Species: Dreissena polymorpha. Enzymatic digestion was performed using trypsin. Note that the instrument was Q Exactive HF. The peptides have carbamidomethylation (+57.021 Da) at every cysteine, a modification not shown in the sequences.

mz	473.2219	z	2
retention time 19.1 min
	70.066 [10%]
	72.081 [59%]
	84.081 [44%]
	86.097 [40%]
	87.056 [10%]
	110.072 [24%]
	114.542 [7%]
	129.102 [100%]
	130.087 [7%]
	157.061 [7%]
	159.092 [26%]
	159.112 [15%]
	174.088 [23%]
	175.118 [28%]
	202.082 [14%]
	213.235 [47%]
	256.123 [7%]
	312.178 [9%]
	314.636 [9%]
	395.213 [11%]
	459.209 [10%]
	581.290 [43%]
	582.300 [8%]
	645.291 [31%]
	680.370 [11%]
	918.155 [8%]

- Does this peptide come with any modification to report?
  Yes, the peptide is modified: oxidation on M5.

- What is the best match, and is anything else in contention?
  NSVWM(ox)HR
Match confidence: high, 99%

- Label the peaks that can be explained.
  y1+ at 175.118, y2+ at 312.178, y3+ at 459.209, y4+ at 645.291, b2+ at 202.082, y3-CH4SO+ at 395.213, y4-CH4SO+ at 581.290, y4-NH3++ at 314.636, a1+ at 87.056, a2+ at 174.088, imm V at 72.081, imm H at 110.072, imm W at 159.092

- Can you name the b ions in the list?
  b2.